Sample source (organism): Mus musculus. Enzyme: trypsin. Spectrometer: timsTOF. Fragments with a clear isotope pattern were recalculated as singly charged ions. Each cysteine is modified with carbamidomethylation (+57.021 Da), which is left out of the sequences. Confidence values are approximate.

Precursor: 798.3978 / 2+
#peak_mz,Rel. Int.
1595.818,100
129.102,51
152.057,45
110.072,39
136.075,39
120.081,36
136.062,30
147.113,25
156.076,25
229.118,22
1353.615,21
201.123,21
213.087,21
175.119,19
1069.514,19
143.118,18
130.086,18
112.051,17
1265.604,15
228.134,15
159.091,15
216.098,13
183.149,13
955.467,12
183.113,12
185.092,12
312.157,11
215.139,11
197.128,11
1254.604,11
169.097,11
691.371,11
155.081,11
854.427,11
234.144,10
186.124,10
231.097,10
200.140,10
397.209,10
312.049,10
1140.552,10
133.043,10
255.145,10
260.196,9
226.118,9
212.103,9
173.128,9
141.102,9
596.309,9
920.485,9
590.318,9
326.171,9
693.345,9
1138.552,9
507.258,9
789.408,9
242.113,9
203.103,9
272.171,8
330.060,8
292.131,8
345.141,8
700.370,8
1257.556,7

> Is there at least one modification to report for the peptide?
No reportable modification.

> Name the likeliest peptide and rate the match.
LDINANTYTSQDLK - almost certain, 99%

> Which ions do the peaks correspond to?
y1 = 147.113 | y2 = 260.196 | y5 = 590.318 | y6 = 691.371 | y7 = 854.427 | y8 = 955.467 | y9 = 1069.514 | y10 = 1140.552 | y11 = 1254.604 | b2 = 229.118 | y1-H2O = 129.102 | y1-NH3 = 130.086 | a2 = 201.123 | imm Y = 136.075

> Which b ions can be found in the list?
b2.

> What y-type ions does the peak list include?
y1, y2, y5, y6, y7, y8, y9, y10 and y11.

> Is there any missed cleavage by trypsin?
No missed sites.

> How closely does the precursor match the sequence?
Theory gives m/z 798.3992; the error is then -1.8 ppm.